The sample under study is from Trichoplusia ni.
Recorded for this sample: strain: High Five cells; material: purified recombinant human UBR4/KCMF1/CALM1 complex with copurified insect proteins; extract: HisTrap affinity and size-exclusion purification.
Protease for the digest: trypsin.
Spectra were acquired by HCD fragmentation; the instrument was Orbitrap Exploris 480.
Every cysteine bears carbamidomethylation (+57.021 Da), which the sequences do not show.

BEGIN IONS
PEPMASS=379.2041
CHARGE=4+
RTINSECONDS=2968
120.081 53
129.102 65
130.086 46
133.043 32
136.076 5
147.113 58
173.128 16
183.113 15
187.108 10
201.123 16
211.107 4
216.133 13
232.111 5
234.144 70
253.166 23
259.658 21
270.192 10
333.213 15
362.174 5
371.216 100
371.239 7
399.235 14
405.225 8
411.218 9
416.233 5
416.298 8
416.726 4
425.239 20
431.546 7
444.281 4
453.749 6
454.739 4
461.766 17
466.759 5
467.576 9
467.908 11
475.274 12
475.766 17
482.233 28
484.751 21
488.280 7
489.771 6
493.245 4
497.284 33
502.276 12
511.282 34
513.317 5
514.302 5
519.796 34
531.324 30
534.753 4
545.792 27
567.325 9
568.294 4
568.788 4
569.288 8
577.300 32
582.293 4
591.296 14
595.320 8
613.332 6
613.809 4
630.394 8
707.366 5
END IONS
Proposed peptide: LREFFRTACVSK (0.99)
Chemical formula: C67H108N20O18S
Mass error: +0.1 ppm
Bond coverage: 11 of 11
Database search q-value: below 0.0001
Protein match: Protein AAR2 homolog (LOC113500531, A0A7E5W9J9)
Position in protein: 348-359
Protein's organism: Trichoplusia ni
Neutral mass: 1512.787 Da
Order not shown by the fragments: none
Identified fragments:
147.113 y1 +K
234.144 y2 +S
333.213 y3 +V
493.245 y4 +C
411.218 y7++ +RTA
484.751 y8++ +F
467.576 y11+++ +REF
270.192 b2 +LR
399.235 b3 +E
425.239 b6++ +FFR
475.766 b7++ +T
511.282 b8++ +A
591.296 b9++ +C
129.102 y1-H2O
130.086 y1-NH3
216.133 y2-H2O
613.809 y10-H2O++
253.166 b2-NH3
416.233 b6-H2O++
416.726 b6-NH3++
466.759 b7-H2O++
502.276 b8-H2O++
582.293 b9-H2O++
371.239 a3
187.108 VS internal
405.225 FRT internal
120.081 imm. F
133.043 imm. C(cam)
467.908 y11+++ isotope